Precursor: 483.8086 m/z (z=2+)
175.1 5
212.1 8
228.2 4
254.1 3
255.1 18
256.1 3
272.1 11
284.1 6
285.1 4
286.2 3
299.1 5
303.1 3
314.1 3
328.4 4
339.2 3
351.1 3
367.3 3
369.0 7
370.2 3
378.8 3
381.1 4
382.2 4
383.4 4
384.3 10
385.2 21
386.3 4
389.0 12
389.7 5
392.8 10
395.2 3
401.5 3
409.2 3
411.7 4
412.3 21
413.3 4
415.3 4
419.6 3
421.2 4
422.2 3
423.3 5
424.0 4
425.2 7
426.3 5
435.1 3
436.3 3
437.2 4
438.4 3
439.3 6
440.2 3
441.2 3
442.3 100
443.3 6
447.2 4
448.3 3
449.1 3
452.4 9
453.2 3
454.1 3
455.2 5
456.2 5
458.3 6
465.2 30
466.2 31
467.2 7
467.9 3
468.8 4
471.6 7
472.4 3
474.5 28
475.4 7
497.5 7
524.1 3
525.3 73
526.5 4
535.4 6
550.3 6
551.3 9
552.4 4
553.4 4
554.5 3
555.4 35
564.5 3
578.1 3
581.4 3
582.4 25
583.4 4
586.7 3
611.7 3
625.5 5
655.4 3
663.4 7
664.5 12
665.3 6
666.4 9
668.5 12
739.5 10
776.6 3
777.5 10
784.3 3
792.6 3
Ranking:
1. AGVALLGPLR - 99%
Monoisotopic mass: 965.6022 Da
Share of listed intensity explained: 42%
Bond coverage: 6 of 9
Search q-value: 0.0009
Order taken from the database: A1-V3, P8-L9
Identified fragments:
* 175.1 = y1
* 228.2 = b3
* 299.1 = b4
* 367.3 = y3-H2O
* 384.3 = a5
* 385.2 = y3
* 386.3 = y3 isotope
* 412.3 = b5
* 413.3 = b5 isotope
* 442.3 = y4
* 443.3 = y4 isotope
* 525.3 = b6
* 555.4 = y5
* 582.4 = b7
* 583.4 = b7 isotope
* 668.5 = y6
* 739.5 = y7
* 792.6 = b9

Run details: Sample conditions: run type: fraction series; organism: Methanosaeta and Candidatus Velamenicoccus archaeovorus (enrichment culture); material: cells; medium: methanogenic medium with limonene as carbon source; extract: 10 000 S pellet (10kS cells); fraction: gel slice 01. The protein sample was treated with trypsin for digestion. Acquisition: CID on LTQ Orbitrap Velos. Fragment m/z values are accurate only to about 0.5.